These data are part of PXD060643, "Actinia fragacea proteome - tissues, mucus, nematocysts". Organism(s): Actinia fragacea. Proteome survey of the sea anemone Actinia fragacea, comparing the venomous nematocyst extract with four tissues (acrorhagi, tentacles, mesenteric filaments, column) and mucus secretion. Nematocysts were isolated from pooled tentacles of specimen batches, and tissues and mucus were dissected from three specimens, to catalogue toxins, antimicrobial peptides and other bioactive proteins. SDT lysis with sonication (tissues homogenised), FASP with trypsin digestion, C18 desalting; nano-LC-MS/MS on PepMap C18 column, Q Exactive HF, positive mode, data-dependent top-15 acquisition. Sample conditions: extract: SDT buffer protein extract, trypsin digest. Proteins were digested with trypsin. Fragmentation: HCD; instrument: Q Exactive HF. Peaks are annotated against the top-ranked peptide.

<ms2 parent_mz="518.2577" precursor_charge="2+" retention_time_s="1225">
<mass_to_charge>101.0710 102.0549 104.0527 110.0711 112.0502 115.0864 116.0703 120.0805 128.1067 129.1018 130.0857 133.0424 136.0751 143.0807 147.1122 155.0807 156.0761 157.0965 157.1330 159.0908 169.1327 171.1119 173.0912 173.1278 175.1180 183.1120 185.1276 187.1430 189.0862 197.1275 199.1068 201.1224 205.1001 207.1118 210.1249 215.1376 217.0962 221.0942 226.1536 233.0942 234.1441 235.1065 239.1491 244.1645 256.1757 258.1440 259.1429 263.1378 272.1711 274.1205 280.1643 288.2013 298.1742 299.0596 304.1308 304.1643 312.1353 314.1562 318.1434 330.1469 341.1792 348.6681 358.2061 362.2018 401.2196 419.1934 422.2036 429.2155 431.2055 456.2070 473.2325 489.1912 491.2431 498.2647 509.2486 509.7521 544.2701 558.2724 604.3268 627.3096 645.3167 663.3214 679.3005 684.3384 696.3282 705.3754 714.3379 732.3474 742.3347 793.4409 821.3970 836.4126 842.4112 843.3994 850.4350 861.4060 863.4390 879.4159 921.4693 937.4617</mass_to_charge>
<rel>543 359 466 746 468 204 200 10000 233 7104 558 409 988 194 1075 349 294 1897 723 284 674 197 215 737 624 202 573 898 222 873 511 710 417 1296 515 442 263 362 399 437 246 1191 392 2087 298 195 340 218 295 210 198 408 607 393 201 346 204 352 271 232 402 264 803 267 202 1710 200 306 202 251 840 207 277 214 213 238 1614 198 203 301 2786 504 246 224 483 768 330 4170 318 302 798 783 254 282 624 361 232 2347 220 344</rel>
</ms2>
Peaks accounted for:
* 120.0805 = imm. F
* 129.1018 = a2
* 130.0857 = y1-NH3
* 147.1122 = y1
* 155.0807 = int. TA-H2O
* 157.0965 = b2
* 173.0912 = int. TA
* 189.0862 = int. ST
* 207.1118 = int. FS-CO
* 217.0962 = int. FS-H2O
* 226.1536 = y2-H2O
* 235.1065 = int. FS
* 244.1645 = y2
* 304.1643 = b3
* 314.1562 = y6-H2O++
* 341.1792 = y3-NH3
* 358.2061 = y3
* 431.2055 = y8-H2O++
* 456.2070 = y4-NH3
* 473.2325 = y4
* 509.2486 = precursor-H2O++
* 509.7521 = precursor-H2O++ M+1
* 544.2701 = y5
* 627.3096 = y6-H2O
* 645.3167 = y6
* 714.3379 = y7-H2O
* 732.3474 = y7
* 861.4060 = y8-H2O
* 879.4159 = y8
Plausible peptides: {"GVFSTADNPK": 0.99}
Molecular formula: C45H70N12O16 | Calculated mass: 1034.5033 Da | Explained intensity: 59% | Cleavages seen: 8 of 9 | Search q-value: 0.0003 | Neutral mass: 1034.501 Da | Stretches of unproven order: G1-V2